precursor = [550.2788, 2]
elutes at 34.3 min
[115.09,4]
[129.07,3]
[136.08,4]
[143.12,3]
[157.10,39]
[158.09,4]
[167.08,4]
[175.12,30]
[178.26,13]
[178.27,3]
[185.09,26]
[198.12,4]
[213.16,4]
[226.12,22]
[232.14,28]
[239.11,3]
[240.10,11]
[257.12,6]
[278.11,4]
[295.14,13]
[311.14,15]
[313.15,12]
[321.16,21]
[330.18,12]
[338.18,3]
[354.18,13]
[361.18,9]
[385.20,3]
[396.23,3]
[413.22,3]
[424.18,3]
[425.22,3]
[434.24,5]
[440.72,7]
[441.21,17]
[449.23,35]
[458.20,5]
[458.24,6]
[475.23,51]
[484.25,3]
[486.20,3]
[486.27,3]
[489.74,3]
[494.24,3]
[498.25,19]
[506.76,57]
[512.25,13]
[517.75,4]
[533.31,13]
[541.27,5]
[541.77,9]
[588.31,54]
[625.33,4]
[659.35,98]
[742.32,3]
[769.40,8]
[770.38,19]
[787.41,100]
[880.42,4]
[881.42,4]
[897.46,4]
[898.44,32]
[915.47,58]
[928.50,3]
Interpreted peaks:
| m/z | ion |
|---|---|
| 175.12 | y1 |
| 232.14 | y2 |
| 361.18 | y3 |
| 475.23 | y4 |
| 588.31 | y5 |
| 659.35 | y6 |
| 330.18 | y6^2+ |
| 787.41 | y7 |
| 915.47 | y8 |
| 458.24 | y8^2+ |
| 506.76 | y9^2+ |
| 185.09 | b2 |
| 313.15 | b3 |
| 441.21 | b4 |
| 512.25 | b5 |
| 625.33 | b6 |
| 158.09 | y1-NH3 |
| 458.20 | y4-NH3 |
| 769.40 | y7-H2O |
| 770.38 | y7-NH3 |
| 385.20 | y7-H2O^2+ |
| 897.46 | y8-H2O |
| 898.44 | y8-NH3 |
| 449.23 | y8-H2O^2+ |
| 498.25 | y9-NH3^2+ |
| 167.08 | b2-H2O |
| 295.14 | b3-H2O |
| 424.18 | b4-NH3 |
| 494.24 | b5-H2O |
| 157.10 | a2 |
| 413.22 | a4 |
| 484.25 | a5 |
| 541.27 | prec-H2O^2+ |
| 541.77 | prec-NH3^2+ |
| 198.12 | internal PQ-CO |
| 226.12 | internal PQ |
| 257.12 | internal QQ |
| 354.18 | internal PQQ |
| 425.22 | internal PQQA |
Proposed peptide: SPQQAINEGR
Probability: 99%
Next best: n/a
Mods: none
Formula: C44H74N16O17
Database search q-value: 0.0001
Species: Rhizobium etli
Observed mass: 1098.543 Da
Order not fixed by the main ion series: none

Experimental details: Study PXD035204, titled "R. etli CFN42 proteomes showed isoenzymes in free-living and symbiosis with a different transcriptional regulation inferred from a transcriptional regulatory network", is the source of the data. The sample material stems from Rhizobium etli CFN 42. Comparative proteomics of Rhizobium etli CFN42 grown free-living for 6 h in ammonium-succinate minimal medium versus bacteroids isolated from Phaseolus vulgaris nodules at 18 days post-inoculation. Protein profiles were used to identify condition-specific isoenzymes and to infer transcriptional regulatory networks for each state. Conditions of this sample: strain: CFN42; material: free-living cells; setting: free-living culture; time: 6 h growth; medium: minimal medium with ammonium chloride and succinate. Enzymatic digestion was performed using trypsin. Peptides were fragmented with HCD and the spectra were recorded on LTQ.